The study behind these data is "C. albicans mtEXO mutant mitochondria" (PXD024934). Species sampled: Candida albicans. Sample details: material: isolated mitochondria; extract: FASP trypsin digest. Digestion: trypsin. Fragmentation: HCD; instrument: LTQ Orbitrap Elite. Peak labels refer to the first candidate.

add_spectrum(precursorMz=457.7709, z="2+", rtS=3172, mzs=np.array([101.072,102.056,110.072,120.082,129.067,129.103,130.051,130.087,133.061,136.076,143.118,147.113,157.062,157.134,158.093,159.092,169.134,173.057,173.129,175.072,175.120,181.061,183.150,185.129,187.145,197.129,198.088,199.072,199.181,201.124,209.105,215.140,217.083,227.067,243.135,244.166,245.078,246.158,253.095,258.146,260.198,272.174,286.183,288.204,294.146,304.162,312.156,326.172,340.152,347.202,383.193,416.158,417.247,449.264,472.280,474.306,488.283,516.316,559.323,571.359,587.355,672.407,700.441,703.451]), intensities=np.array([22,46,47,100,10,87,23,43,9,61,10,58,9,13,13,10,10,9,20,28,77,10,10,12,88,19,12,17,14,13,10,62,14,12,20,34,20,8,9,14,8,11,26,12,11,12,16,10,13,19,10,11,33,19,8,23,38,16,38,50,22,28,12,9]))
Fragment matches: 102.056 [a1], 158.093 [y1-NH3], 175.120 [y1], 215.140 [a2], 243.135 [b2], 286.183 [y5 2+], 288.204 [y2], 326.172 [b3-H2O], 474.306 [y4], 571.359 [y5], 672.407 [y6]
Assignment: ELTPSVIR
ID confidence: 98%
Modified residues: none | Formula: C40H71N11O13 | Theoretical neutral mass: 913.5233 Da | Share of listed intensity explained: 23% | Cleavages seen: 5 of 7 | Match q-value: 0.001 | Protein match: Elf1p (ELF1, A0A1D8PTY4) | Position in protein: 1000-1007 | Taxon: Candida albicans | Neutral mass: 913.527 Da | Order not fixed by the main ion series: E1-L2, S5-V6